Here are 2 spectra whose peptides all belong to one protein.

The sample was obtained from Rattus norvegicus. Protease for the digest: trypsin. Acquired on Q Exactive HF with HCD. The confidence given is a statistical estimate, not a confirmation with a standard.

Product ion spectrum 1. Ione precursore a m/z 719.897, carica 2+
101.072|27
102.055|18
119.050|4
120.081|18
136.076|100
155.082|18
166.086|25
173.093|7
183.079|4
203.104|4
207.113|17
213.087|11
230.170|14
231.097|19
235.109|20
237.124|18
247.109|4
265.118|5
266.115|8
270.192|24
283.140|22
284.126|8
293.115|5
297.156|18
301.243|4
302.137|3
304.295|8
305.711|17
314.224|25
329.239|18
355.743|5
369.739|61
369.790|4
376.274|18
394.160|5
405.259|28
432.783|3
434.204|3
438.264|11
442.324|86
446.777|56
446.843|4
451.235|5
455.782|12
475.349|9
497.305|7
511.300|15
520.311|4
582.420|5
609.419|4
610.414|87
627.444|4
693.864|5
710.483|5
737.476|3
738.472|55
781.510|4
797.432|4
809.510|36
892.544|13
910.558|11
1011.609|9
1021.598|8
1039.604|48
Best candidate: [TMT6plex]-VLPAQATEYAF
How sure: 99%
Could also be: none found
Peaks accounted for:
ion	m/z
immonium Y	136.076
b4+	610.414
b2+	442.324
b5+	738.472
b8+	1039.604
b6+	809.510
immonium Q	101.072
y1+	166.086
internal YA	235.109
internal TE	231.097
internal AT-H2O	155.082
immonium F	120.081
y2+	237.124
b1+	329.239
internal PAQ	297.156
immonium E	102.055
internal YA-CO	207.113
whole tag	230.170
b7-H2O+	892.544
b7+	910.558
internal TE-H2O	213.087
a8+	1011.609
internal ATE-H2O	284.126
b8-H2O+	1021.598
internal AT	173.093
a5+	710.483
a4+	582.420
internal EY	293.115
internal EY-CO	265.118
internal TEY	394.160
a6+	781.510
a1+	301.243
internal TE-CO	203.104
internal ATE	302.137

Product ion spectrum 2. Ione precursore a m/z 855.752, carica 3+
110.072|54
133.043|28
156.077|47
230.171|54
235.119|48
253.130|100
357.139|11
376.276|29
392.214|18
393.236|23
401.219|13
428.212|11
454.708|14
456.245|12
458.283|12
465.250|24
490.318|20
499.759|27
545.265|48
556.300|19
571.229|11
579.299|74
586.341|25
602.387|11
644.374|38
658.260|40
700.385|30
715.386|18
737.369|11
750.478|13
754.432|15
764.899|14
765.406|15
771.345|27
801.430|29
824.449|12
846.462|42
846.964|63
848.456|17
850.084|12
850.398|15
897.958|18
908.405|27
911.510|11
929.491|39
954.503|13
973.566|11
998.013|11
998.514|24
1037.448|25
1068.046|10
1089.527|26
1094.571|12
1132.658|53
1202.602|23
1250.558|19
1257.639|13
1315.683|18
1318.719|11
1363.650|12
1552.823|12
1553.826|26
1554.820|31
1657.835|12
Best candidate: [TMT6plex]-DIQNTQC[Carbamidomethyl]LLNVEHLSASC[Carbamidomethyl]PH
How sure: 99%
Could also be: none found
Peaks accounted for:
ion	m/z
y2+	253.130
immonium H	110.072
whole tag	230.171
y2-H2O+	235.119
y1+	156.077
y6+	658.260
b6+	929.491
b4+	700.385
b5+	801.430
immonium C(cam)	133.043
y7+	771.345
y8+	908.405
b7+	1089.527
y9+	1037.448
b3+	586.341
b15++ isotope	998.514
b8+	1202.602
y11+	1250.558
b9+	1315.683
b13++	897.958
y8++	454.708
b14++	954.503
y12+	1363.650
b12+	1657.835
b2+	458.283
internal LNVE	456.245
precursor-NH3+++	850.084
y5+	571.229
b15++	998.013
b17-H2O++	1068.046

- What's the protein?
  Staphylococcal nuclease domain-containing protein 1 (Snd1, Q66X93).

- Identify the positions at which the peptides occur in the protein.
  VLPAQATEYAF (787-797), DIQNTQCLLNVEHLSASCPH (819-838).

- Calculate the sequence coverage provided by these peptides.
  covered=31; length=909 residues; coverage=3%